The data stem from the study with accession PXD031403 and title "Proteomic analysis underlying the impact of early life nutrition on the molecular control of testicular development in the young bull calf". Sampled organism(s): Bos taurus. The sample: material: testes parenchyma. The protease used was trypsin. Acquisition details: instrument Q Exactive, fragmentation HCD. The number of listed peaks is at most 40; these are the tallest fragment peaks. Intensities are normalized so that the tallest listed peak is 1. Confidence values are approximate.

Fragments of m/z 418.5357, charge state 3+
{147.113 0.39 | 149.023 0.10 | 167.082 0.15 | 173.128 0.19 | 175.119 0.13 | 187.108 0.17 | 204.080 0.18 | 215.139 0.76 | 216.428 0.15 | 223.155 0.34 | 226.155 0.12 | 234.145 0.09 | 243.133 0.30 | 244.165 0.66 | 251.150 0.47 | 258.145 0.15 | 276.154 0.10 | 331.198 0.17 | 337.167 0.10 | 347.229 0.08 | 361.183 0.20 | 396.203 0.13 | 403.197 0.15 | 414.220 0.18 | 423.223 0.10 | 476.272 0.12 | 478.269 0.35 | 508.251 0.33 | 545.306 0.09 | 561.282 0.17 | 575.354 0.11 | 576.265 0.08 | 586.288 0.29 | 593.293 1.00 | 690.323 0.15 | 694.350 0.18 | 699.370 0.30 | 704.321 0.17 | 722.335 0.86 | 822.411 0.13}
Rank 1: C[Carbamidomethyl]ASIQK[Carboxymethyl]FGER
Confidence: 0.30
Also possible: C[Carbamidomethyl]ASLQK[Carboxymethyl]FGER (confidence 0.10)
Measured neutral mass: 1252.585 Da
Peaks accounted for, taking the likeliest candidate: 175.119 -> y1 +R, 361.183 -> y3 +GE, 508.251 -> y4 +F, 694.350 -> y5 +K[Carboxymethyl], 822.411 -> y6 +Q, 403.197 -> y6-NH3++, 204.080 -> a2